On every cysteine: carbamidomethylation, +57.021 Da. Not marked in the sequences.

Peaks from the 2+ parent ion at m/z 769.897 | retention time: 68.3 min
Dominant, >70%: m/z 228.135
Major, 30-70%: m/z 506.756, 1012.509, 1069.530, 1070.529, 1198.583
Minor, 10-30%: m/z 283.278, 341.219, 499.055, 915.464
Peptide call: INLEGPPNDVDTVR (confidence 90%)
Calculated mass: 1537.7736 Da
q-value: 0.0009
Source protein: Vigilin (BV898_13613, A0A1W0WA99)
Residues: 480-493
Organism: Hypsibius exemplaris
Order not shown by the fragments: I1-N2, P7-R14
Ion assignments: {"b2": 228.135, "y10 M+1": 1070.529, "y10": 1069.530, "y9": 1012.509, "y9 2+": 506.756, "y11": 1198.583, "b3": 341.219, "y8": 915.464}

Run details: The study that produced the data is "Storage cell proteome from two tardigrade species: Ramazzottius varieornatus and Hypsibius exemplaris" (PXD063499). The study covers Ramazzottius varieornatus and Hypsibius exemplaris. The sample: material: storage cells; treatment: starved 48 h. The proteins had been digested by trypsin. The spectra come from Orbitrap Exploris 480, and fragmentation was by HCD.